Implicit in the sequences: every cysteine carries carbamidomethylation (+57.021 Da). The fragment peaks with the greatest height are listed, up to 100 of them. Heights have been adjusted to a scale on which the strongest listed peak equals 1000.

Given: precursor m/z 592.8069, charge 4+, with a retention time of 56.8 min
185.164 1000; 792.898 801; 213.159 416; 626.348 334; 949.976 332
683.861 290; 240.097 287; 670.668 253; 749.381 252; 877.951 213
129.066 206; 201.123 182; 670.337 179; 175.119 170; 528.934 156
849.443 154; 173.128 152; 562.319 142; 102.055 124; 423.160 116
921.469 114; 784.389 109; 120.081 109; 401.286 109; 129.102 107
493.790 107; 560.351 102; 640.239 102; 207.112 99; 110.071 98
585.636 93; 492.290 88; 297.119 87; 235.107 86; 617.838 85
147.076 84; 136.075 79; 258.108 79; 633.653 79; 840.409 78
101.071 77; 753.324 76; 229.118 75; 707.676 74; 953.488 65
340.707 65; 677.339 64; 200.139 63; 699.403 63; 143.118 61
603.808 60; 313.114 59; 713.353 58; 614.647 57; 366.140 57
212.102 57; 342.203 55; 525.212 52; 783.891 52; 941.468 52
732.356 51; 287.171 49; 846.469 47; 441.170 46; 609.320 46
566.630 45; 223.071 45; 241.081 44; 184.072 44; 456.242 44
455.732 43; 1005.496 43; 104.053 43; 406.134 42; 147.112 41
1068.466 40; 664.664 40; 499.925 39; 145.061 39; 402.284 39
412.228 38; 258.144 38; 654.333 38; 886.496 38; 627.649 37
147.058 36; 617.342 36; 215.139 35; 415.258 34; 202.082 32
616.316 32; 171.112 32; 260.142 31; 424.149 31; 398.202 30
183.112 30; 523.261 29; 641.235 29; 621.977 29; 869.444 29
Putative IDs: {"LVEQGSGLSMDQHSNIRDLLR": "99%"}
Modifications: none | Bond coverage: 14 of 20 | Protein: Cilia- and flagella-associated protein 58 (CFAP58, Q5T655) | Location: 133-153 | Taxon: Homo sapiens | Residues whose order the peaks leave open: L1-V2, S14-D18
Annotation: 185.164 is a2, 792.898 is y13++, 213.159 is b2, 626.348 is y10++, 949.976 is y17++, 683.861 is y11++, 240.097 is internal EQ-H2O, 749.381 is y12++, 877.951 is y15++, 201.123 is internal LS, 175.119 is y1, 528.934 is y13+++, 849.443 is y14++, 173.128 is internal LS-CO, 562.319 is y9++, 102.055 is E immonium, 921.469 is y16++, 784.389 is y13-NH3++, 401.286 is y3, 493.790 is y8++, 110.071 is H immonium, 585.636 is y15+++, 617.838 is y10-NH3++, 258.108 is internal EQ, 633.653 is y17+++, 101.071 is Q immonium, 229.118 is internal VE, 143.118 is internal GL-CO, 614.647 is y16+++, 342.203 is b3, 783.891 is y13-H2O++, 941.468 is y17-NH3++, 566.630 is y14+++, 184.072 is internal SN-H2O, 456.242 is y11+++, 1005.496 is y18-NH3++, 104.053 is M immonium, 499.925 is y12+++, 145.061 is internal GS, 258.144 is internal SGL, 617.342 is y10-H2O++, 202.082 is internal SN, 171.112 is internal GL, 183.112 is internal LS-H2O, 869.444 is y15-NH3++

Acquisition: Source organism: Homo sapiens. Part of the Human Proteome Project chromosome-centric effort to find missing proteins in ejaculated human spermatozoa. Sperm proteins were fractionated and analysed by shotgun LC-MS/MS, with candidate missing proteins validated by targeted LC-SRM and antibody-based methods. The protein sample was treated with trypsin for digestion. Frag. method: HCD.